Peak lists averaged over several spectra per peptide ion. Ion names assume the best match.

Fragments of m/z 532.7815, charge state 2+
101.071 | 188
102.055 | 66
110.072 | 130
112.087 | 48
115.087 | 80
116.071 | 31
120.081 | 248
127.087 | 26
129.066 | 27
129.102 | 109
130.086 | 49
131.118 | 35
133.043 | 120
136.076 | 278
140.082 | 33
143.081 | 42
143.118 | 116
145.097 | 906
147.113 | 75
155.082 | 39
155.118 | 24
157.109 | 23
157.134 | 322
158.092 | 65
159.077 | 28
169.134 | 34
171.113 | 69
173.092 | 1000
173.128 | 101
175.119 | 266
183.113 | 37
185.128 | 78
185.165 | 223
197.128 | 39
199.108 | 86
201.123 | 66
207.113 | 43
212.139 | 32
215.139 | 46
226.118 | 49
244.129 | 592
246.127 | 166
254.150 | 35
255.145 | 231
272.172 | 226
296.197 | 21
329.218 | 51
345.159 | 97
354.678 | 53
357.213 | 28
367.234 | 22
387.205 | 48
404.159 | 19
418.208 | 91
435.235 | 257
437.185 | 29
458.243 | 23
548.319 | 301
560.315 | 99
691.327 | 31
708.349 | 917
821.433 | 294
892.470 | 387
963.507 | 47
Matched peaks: 175.119 -> y1+; 272.172 -> y2+; 435.235 -> y3+; 548.319 -> y4+; 708.349 -> y5+; 354.678 -> y5++; 821.433 -> y6+; 892.470 -> y7+; 963.507 -> y8+; 173.092 -> b2+; 244.129 -> b3+; 357.213 -> b4+; 157.109 -> y1-H2O+; 158.092 -> y1-NH3+; 255.145 -> y2-NH3+; 418.208 -> y3-NH3+; 691.327 -> y5-NH3+; 155.082 -> b2-H2O+; 226.118 -> b3-H2O+; 145.097 -> a2+; 329.218 -> a4+; 115.087 -> int(AA-CO); 143.081 -> int(AA); 157.134 -> int(AI-CO); 185.128 -> int(AI); 345.159 -> int(AIC(cam)); 387.205 -> int(IC(cam)I); 437.185 -> int(C(cam)IY); 458.243 -> int(AIC(cam)I); 112.087 -> imm R-NH3; 133.043 -> imm C(cam); 136.076 -> imm Y
Leading candidate: TAAIC(cam)IYPR, probability 99%
Modified residues: carbamidomethylation on C5
Molecular formula: C47H77N13O13S
Share of listed intensity explained: 75%
Bond coverage: 8 of 8
Residues whose order the peaks leave open: none

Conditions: The sample derives from Escherichia coli. Fragmentation by HCD.